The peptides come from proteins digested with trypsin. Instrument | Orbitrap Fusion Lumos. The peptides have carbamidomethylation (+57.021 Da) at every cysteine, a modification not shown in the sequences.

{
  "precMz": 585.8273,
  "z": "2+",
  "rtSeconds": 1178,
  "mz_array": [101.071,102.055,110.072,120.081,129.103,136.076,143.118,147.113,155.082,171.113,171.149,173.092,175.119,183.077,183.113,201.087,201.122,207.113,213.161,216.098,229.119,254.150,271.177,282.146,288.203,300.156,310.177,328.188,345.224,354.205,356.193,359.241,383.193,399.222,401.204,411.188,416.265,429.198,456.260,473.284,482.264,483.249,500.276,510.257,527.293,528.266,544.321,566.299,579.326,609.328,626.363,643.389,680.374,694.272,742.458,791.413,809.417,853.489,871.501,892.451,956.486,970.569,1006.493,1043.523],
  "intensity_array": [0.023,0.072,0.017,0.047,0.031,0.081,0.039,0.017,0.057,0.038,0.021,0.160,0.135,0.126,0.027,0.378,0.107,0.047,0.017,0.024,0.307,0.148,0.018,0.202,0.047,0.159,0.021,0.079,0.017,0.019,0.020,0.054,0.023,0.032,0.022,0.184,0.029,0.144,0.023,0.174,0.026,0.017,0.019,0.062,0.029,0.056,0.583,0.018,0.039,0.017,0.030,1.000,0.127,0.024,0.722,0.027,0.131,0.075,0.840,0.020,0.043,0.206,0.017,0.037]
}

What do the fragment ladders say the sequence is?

The precursor has m/z 585.8273 and charge 2+, which gives a neutral mass of 1169.640 Da.

y series from the C-terminal end, starting value H2O + H+ (19.018):
y1 175.119: +156.101 = R
y2 288.203: +113.084 = L/I
y3 359.241: +71.038 = A
y4 473.284: +114.043 = N
y5 544.321: +71.037 = A
y6 643.389: +99.068 = V
y7 742.458: +99.069 = V
y8 871.501: +129.043 = E
y9 970.569: +99.068 = V
Subtracting the last y ion from MH+: 200.08 = a gap consistent with A + E

Reading from the N-terminal end, the b series starts at a proton (1.007):
b2 201.087: +200.080 = a gap consistent with A + E
b3 300.156: +99.069 = V
b4 429.198: +129.042 = E
b5 528.266: +99.068 = V

Sequence with mass gaps: {200.080}VEVVANALR. Mass does not tell L from I, so L stands for either.

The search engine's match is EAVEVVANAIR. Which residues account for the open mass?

EA weighs 200.080, for the gap of 200.080.
Calculated mass 1169.640 Da; observed 1169.640 Da.

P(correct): 99%
Assigned peaks: 175.119 = y1 +R | 288.203 = y2 +I | 359.241 = y3 +A | 473.284 = y4 +N | 544.321 = y5 +A | 643.389 = y6 +V | 742.458 = y7 +V | 871.501 = y8 +E | 970.569 = y9 +V | 201.087 = b2 +EA | 300.156 = b3 +V | 429.198 = b4 +E | 528.266 = b5 +V | 271.177 = y2-17 | 456.260 = y4-17 | 527.293 = y5-17 | 626.363 = y6-17 | 853.489 = y8-18 | 183.077 = b2-18 | 282.146 = b3-18 | 411.188 = b4-18 | 510.257 = b5-18 | 609.328 = b6-18 | 102.055 = a1 | 173.092 = a2 | 401.204 = a4 | 500.276 = a5 | 143.118 = internal AV-28 | 171.113 = internal AV | 201.122 = internal VE-28 | 229.119 = internal VE | 310.177 = internal VEV-18 | 328.188 = internal VEV | 356.193 = internal VANA | 399.222 = internal AVEV